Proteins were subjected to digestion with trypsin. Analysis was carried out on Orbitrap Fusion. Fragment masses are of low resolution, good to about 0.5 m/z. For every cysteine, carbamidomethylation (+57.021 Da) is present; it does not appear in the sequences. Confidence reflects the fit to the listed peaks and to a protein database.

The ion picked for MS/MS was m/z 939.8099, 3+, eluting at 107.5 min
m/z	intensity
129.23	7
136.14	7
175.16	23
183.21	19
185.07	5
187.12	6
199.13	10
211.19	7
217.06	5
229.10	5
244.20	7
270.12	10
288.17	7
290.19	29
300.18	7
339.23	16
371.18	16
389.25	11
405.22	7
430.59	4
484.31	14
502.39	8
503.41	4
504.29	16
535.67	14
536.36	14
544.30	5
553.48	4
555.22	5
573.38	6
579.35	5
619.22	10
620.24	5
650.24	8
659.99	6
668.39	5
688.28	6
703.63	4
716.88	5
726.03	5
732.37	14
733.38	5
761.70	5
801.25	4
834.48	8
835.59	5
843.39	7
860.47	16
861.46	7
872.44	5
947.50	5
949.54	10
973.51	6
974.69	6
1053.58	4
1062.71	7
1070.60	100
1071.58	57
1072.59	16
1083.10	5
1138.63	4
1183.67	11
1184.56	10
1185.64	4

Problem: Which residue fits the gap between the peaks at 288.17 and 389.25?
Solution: Measured gap 101.08 versus residue mass 101.05: a match to threonine (T).

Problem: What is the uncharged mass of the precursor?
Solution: Computed: 2816.408 Da. Method: (m/z − 1.00728) × 3.

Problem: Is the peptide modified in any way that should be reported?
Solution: No, there is none to report.

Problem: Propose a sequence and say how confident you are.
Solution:
1) DTATLADLADKYGDALLPLQLDVDDR: firm, 99%

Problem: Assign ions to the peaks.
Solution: 136.14 immonium Y, 175.16 y1, 199.13 b2-H2O, 217.06 b2, 270.12 b3-H2O, 288.17 b3, 290.19 y2, 371.18 b4-H2O, 389.25 b4, 405.22 y3, 484.31 b5-H2O, 502.39 b5, 504.29 y4, 535.67 y9²⁺, 573.38 b6, 619.22 y5, 620.24 y5 isotope, 668.39 b13²⁺, 688.28 b7, 716.88 b14-H2O²⁺, 726.03 b14²⁺, 732.37 y6, 733.38 y6 isotope, 860.47 y7, 861.46 y7 isotope, 872.44 b9, 1053.58 y9-NH3, 1070.60 y9, 1071.58 y9 isotope, 1183.67 y10

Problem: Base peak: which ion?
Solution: Ion y9 is the peak at m/z 1070.60: the last 9 residues (PLQLDVDDR), charge 1+.

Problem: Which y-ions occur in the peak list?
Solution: y1, y2, y3, y4, y5, y6, y7, y9 and y10.